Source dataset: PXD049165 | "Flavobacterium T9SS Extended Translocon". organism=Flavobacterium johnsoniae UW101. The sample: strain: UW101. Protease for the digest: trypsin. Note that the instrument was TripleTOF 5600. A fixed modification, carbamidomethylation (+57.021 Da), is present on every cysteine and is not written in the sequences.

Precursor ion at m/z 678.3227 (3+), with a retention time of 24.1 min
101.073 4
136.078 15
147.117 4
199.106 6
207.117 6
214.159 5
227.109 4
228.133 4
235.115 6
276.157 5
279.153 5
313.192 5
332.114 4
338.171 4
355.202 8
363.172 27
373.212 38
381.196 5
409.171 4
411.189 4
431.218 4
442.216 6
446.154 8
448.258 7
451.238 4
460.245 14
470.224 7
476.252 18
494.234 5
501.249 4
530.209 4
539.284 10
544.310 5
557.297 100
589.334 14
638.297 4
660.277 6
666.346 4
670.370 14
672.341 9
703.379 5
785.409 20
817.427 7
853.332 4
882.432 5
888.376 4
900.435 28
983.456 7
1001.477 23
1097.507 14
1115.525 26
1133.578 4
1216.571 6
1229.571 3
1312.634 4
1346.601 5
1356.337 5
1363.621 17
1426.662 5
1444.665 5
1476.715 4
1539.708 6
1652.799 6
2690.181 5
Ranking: {"YAQILNNTNTDDIPSPEK": "firm"}
Monoisotopic mass: 2031.9749 Da | Error: -14.1 ppm | Backbone bonds with an ion: 16 of 17 | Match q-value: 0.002 | Precursor neutral mass: 2031.946 Da
Ions assigned:
101.073 4 imm. Q
136.078 15 imm. Y
147.117 4 y1
199.106 6 PE-CO internal
207.117 6 a2
214.159 5 n/a
227.109 4 PE internal
228.133 4 LN internal
235.115 6 b2
276.157 5 y2
279.153 5 y5 2+
313.192 5 AQI internal
332.114 4 TDD internal
338.171 4 n/a
355.202 8 y3-H2O
363.172 27 b3
373.212 38 y3
381.196 5 n/a
409.171 4 n/a
411.189 4 PSPE internal
431.218 4 n/a
442.216 6 n/a
446.154 8 NTDD internal
448.258 7 a4
451.238 4 n/a
460.245 14 y4
470.224 7 n/a
476.252 18 b4
494.234 5 n/a
501.249 4 y9 2+
530.209 4 n/a
539.284 10 y5-H2O
544.310 5 n/a
557.297 100 y5
589.334 14 b5
638.297 4 n/a
660.277 6 n/a
666.346 4 n/a
670.370 14 y6
672.341 9 precursor-H2O 3+
703.379 5 b6
785.409 20 y7
817.427 7 b7
853.332 4 n/a
882.432 5 y8-H2O
888.376 4 n/a
900.435 28 y8
983.456 7 y9-H2O
1001.477 23 y9
1097.507 14 y10-H2O
1115.525 26 y10
1133.578 4 b10
1216.571 6 y11
1229.571 3 n/a
1312.634 4 y12-H2O
1346.601 5 b12-NH3
1356.337 5 n/a
1363.621 17 b12
1426.662 5 y13-H2O
1444.665 5 y13
1476.715 4 b13
1539.708 6 y14-H2O
1652.799 6 y15-H2O
2690.181 5 n/a